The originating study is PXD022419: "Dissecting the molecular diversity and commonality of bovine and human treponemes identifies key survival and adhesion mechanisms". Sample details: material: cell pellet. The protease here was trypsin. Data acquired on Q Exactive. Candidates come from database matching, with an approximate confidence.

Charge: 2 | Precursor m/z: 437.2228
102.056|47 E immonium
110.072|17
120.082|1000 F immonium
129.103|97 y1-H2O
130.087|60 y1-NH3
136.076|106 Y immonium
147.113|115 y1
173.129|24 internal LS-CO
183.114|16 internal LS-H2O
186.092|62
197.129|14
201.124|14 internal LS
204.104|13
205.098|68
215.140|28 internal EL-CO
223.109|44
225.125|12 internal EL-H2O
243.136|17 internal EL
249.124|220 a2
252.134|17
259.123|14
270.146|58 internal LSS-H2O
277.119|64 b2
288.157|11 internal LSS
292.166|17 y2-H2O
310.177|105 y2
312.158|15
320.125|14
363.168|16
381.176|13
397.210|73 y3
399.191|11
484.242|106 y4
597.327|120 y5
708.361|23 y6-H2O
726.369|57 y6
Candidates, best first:
* FELSSYK - very high, 99%
Molecular formula: C41H60N8O13
Precursor mass error: +3.5 ppm
Explained intensity: 88%
Bond coverage: 6 of 6
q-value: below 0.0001
Measured neutral mass: 872.431 Da